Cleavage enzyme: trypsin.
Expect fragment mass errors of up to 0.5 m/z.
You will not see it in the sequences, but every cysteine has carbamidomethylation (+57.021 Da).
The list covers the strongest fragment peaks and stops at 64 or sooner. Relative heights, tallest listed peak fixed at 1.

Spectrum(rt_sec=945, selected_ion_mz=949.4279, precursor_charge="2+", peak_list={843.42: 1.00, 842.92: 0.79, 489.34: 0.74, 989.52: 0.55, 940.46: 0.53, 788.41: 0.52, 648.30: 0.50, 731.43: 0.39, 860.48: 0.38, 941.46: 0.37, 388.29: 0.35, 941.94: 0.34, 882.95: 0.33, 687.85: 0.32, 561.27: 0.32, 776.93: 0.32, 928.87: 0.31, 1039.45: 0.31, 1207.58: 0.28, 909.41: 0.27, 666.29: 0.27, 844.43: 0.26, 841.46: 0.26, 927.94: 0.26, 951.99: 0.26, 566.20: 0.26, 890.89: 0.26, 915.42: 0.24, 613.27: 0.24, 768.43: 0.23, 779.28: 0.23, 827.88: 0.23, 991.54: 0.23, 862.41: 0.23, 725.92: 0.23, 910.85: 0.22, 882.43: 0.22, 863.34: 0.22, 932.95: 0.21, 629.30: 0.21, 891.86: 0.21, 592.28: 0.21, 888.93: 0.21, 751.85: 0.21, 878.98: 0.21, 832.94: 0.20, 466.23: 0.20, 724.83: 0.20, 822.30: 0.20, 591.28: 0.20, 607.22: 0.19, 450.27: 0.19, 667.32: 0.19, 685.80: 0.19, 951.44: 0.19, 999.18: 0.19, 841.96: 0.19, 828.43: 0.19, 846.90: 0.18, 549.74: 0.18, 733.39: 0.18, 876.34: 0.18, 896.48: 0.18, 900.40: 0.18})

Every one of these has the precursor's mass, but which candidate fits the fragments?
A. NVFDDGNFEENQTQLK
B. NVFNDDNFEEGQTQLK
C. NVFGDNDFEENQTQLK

A. Ion matches (b and y): 9 for A, 4 for B and 7 for C.

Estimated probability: 0.99
Explained peaks: 842.92: y14 2+ | 489.34: y4 | 989.52: y8 | 940.46: p-H2O 2+ | 648.30: b6 | 731.43: y6 | 860.48: y7 | 388.29: y3 | 909.41: b8 | 591.28: b5